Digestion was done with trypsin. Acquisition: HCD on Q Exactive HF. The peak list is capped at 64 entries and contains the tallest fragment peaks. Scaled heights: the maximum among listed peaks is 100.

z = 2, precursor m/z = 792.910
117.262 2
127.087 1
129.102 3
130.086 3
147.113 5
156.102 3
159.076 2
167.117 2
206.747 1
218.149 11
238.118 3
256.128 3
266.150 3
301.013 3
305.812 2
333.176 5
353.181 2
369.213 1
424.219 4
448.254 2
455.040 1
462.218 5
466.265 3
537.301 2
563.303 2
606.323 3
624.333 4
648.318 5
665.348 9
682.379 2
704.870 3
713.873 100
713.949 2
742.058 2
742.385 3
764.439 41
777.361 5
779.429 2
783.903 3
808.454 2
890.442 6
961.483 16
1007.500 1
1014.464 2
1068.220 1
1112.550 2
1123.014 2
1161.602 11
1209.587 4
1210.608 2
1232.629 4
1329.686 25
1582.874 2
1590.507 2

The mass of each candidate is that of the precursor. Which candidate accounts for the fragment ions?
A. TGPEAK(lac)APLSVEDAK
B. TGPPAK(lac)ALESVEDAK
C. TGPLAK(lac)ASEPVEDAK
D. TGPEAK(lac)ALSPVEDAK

Answer: B, TGPPAK(lac)ALESVEDAK.

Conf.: high, 90%
Fragment matches:
| m/z | ion |
|---|---|
| 129.102 | y1-H2O |
| 130.086 | y1-NH3 |
| 147.113 | y1 |
| 159.076 | b2 |
| 218.149 | y2 |
| 238.118 | b3-H2O |
| 256.128 | b3 |
| 266.150 | internal PPA |
| 333.176 | y3 |
| 353.181 | b4 |
| 369.213 | internal PAK(lac) |
| 424.219 | b5 |
| 462.218 | y4 |
| 466.265 | internal PPAK(lac) |
| 537.301 | internal PPAK(lac)A |
| 606.323 | b6-H2O |
| 624.333 | b6 |
| 648.318 | y6 |
| 665.348 | y12 2+ |
| 682.379 | internal PAK(lac)ALE |
| 704.870 | y13-H2O 2+ |
| 713.873 | y13 2+ |
| 742.385 | y14 2+ |
| 777.361 | y7 |
| 783.903 | parent-H2O 2+ |
| 808.454 | b8 |
| 890.442 | y8 |
| 961.483 | y9 |
| 1007.500 | b10-NH3 |
| 1161.602 | y10 |
| 1232.629 | y11 |
| 1329.686 | y12 |